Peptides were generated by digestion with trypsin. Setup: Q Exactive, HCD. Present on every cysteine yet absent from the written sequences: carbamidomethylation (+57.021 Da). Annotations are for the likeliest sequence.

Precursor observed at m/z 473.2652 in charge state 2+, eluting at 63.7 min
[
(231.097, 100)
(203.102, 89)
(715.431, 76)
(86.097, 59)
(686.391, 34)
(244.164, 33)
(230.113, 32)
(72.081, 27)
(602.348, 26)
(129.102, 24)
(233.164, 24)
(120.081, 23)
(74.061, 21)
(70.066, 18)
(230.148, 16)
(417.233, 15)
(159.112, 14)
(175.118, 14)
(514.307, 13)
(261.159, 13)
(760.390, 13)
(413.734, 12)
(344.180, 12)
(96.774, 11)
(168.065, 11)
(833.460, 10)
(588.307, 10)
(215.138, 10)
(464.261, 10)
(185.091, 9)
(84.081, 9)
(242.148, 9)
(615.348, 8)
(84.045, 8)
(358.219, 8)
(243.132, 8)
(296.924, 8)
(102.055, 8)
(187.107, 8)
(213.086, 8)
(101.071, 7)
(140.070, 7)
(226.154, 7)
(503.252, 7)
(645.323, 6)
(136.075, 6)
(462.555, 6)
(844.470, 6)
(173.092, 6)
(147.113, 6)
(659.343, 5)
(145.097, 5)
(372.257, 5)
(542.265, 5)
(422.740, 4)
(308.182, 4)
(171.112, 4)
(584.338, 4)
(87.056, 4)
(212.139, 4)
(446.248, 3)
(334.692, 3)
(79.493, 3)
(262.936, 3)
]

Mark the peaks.
immonium P at 70.066 | a1+ at 74.061 | immonium E-H2O at 84.045 | immonium K-NH3 at 84.081 | immonium L/I at 86.097 | immonium E at 102.055 | y1-H2O+ at 129.102 | y1+ at 147.113 | a2+ at 203.102 | TK-H2O internal at 212.139 | b2-H2O+ at 213.086 | EL-CO internal at 215.138 | y2-H2O+ at 226.154 | TK internal at 230.148 | b2+ at 231.097 | EL internal at 243.132 | y2+ at 244.164 | b3+ at 344.180 | y6++ at 358.219 | y3+ at 372.257 | y7-H2O++ at 413.734 | y7++ at 422.740 | p-H2O++ at 464.261 | y5-H2O+ at 584.338 | y5+ at 602.348 | y6+ at 715.431 | y7+ at 844.470

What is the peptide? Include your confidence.
1. TELETKPK [0.99]

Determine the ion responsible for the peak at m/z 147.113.
At m/z 147.113: y1+, corresponding to the last residue (K), charge 1+.

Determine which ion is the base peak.
Ion b2+ is the peak at m/z 231.097: the first 2 residues (TE), charge 1+.